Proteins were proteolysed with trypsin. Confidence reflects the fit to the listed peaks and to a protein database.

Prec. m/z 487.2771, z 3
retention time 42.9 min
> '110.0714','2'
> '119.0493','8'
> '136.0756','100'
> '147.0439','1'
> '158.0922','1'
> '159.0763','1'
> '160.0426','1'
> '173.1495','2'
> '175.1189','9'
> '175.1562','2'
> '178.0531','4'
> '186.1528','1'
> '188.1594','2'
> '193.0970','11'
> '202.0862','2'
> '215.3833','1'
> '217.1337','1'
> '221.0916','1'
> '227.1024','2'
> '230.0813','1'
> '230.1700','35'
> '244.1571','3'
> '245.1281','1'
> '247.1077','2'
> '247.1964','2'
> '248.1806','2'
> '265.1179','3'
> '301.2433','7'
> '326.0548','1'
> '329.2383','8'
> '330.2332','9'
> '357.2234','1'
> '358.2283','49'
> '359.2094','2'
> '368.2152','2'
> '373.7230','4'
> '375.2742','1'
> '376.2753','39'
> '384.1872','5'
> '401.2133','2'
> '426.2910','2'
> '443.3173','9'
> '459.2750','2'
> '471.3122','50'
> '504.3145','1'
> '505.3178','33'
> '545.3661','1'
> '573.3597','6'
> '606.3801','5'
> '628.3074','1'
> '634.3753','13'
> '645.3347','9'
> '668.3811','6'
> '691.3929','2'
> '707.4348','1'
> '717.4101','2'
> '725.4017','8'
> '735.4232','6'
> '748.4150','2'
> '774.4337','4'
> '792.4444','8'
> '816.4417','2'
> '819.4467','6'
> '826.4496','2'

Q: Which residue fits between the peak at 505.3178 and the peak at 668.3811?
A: Gap of 163.0633 observed, consistent with residue mass 163.0633 for tyrosine (Y).

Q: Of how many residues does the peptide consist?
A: A total of 8 residues.

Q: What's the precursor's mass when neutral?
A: By the relation M = (m/z − 1.00728) × 3, M is 1458.809 Da.

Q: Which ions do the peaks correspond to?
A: y1 376.2753, y2 505.3178, y3 668.3811, y4 725.4017, y5 826.4496, b1 358.2283, b2 471.3122, b3 634.3753, b4 735.4232, b5 792.4444, y2-H2O²⁺ 244.1571, b4-H2O 717.4101, b5-H2O 774.4337, a1 330.2332, a2 443.3173, a3 606.3801, internal-TG 159.0763, internal-GY-CO 193.0970, internal-GY 221.0916, internal-YT-H2O 247.1077, internal-YT 265.1179, imm(Y) 136.0756, tag ion 230.1700

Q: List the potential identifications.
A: (+229.16)-QLYTGYEK(+229.16) (99%)

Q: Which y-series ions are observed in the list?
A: y1, y2, y3, y4 and y5.

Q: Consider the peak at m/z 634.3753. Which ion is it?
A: m/z 634.3753 is b3: the first 3 residues (QLY), charge 1+.